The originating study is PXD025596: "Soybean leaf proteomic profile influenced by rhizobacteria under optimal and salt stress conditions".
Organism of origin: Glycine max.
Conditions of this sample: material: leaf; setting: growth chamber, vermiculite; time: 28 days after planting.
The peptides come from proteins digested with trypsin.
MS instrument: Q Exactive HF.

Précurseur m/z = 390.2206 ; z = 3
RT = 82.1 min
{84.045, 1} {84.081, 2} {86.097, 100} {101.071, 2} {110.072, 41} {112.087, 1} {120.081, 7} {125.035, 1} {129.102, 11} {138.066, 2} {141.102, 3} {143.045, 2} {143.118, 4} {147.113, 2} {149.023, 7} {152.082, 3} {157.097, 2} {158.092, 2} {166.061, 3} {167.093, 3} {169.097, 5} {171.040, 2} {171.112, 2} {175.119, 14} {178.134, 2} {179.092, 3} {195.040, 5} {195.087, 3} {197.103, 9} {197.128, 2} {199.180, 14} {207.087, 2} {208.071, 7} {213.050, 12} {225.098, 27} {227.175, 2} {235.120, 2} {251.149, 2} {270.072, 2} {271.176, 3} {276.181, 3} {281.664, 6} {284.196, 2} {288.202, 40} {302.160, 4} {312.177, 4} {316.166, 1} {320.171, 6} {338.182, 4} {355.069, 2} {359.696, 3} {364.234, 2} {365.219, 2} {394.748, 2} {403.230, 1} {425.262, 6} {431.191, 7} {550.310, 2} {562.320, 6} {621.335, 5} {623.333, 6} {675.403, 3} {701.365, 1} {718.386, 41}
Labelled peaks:
175.12 → y1
288.20 → y2
403.23 → y3
621.34 → y5
718.39 → y6
359.70 → y6++
227.18 → b2
158.09 → y1-NH3
271.18 → y2-NH3
701.37 → y6-NH3
199.18 → a2
141.10 → internal PA-CO
169.10 → internal PA
197.10 → internal SH-CO
207.09 → internal SH-H2O
225.10 → internal SH
235.12 → internal HP
316.17 → internal PAF
320.17 → internal LSH-H2O
338.18 → internal LSH
431.19 → internal PAFD
86.10 → imm. L/I
110.07 → imm. H
112.09 → imm. R-NH3
120.08 → imm. F
Proposed peptide: LLSHPAFDLR
Chance of being right: 99%
Monoisotopic mass: 1167.6400 Da | Mass error: -0.1 ppm | Observed mass: 1167.640 Da